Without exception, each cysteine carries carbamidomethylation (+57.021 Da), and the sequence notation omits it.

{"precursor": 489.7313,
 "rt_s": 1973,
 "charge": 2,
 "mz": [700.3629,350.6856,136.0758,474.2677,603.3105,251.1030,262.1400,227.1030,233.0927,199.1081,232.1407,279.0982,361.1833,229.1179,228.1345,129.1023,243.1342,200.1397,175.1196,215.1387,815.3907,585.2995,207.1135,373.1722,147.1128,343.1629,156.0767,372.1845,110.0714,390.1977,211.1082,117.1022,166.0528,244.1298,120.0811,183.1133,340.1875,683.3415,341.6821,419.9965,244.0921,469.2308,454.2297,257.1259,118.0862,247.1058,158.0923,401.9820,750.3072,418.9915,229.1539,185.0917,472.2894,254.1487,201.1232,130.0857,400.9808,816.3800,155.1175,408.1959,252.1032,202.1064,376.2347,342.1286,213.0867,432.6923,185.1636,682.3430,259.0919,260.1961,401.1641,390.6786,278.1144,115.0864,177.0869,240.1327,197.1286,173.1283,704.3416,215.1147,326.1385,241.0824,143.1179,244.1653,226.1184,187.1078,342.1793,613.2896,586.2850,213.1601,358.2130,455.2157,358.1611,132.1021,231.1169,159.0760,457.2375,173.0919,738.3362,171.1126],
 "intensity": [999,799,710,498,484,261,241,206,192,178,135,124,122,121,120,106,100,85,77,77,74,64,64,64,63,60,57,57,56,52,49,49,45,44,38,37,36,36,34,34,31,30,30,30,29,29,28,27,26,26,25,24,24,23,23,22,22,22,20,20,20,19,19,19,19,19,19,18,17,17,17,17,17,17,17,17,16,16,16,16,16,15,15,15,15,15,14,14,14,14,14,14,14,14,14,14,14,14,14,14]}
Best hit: YDPELEGR
Conf.: confident, 99%
Modifications: none | Elemental formula: C42H63N11O16
Fragment annotation:
- immonium Y, 136.0758
- y1-NH3, 158.0923
- y1, 175.1196
- int. DP-CO, 185.0917
- int. PE-CO, 199.1081
- int. DP, 213.0867
- y2-NH3, 215.1147
- int. EL-CO, 215.1387
- int. PE, 227.1030
- y2, 232.1407
- int. EL, 243.1342
- a2, 251.1030
- b2, 279.0982
- int. PEL, 340.1875
- y6-H2O 2+, 341.6821
- int. DPE, 342.1286
- y6 2+, 350.6856
- y3, 361.1833
- y7 2+, 408.1959
- int. DPEL, 455.2157
- y4-NH3, 457.2375
- int. PELE, 469.2308
- y4, 474.2677
- y5-H2O, 585.2995
- y5-NH3, 586.2850
- y5, 603.3105
- y6-NH3, 683.3415
- y6, 700.3629
- y7, 815.3907

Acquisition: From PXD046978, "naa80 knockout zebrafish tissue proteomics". The specimen is from Danio rerio. Recorded for this sample: material: gut; genotype: wild type. Proteins were subjected to digestion with trypsin. MS instrument: Orbitrap Exploris 480 | fragmentation: HCD.